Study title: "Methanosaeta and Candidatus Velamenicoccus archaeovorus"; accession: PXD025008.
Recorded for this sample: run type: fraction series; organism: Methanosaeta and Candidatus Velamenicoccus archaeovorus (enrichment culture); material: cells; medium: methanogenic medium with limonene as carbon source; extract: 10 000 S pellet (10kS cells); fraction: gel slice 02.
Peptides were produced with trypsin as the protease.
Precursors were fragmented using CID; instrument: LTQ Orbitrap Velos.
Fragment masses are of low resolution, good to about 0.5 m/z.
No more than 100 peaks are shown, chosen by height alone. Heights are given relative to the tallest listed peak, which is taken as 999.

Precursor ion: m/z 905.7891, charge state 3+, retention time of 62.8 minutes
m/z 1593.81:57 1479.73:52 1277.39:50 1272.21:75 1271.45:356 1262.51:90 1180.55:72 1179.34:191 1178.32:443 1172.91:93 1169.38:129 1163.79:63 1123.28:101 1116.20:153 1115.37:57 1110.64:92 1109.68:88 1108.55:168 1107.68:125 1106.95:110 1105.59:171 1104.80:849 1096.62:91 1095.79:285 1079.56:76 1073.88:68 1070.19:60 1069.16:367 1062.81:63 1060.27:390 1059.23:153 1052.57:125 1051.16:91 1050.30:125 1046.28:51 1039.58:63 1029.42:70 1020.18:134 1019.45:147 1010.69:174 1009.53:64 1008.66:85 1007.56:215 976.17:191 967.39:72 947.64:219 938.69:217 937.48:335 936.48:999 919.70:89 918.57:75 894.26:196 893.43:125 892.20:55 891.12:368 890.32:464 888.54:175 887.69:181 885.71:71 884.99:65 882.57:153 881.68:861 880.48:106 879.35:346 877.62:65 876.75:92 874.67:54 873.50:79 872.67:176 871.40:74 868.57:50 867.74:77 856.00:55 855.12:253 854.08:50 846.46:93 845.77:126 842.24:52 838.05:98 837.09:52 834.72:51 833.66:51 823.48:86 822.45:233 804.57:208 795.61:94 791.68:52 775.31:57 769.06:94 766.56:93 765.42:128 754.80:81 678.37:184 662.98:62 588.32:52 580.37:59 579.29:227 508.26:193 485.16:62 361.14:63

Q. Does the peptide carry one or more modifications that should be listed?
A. No, nothing to report.

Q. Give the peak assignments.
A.
y_2	361.14
y_3	508.26
y_4	579.29
y_5	678.37
y_6	765.42
y_7	822.45
y_8	879.35
y_9	936.48
y_10	1007.56
y_11	1108.55
y_20++	1059.23
y_21++	1116.20
y_22++	1172.91
b_14++	769.06
b_15++	804.57
b_16++	855.12
b_17++	890.32
b_19++	947.64
b_20++	976.17
b_21++	1019.45
b_22++	1069.16
b_23++	1104.80
b_24++	1178.32
b_25++	1271.45
b_11-H2O	1079.56
b_15-H2O++	795.61
b_17-H2O++	881.68
b_22-H2O++	1060.27
y_19++ or b_21-H2O++	1010.69
y_4 13C	580.37
y_7 13C	823.48
y_8 13C	880.48
y_9 13C	937.48
y_10 13C	1008.66
y_11 13C	1109.68

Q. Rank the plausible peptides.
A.
- GSNLINPGTDKYLYATAGGGSVAFWR: very strong, 99%

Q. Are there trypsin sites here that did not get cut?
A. No cut occurred after K11, so the count is 1.

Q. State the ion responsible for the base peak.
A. Peak m/z 936.48 -> y_9: the last 9 residues (GGGSVAFWR), charge 1+.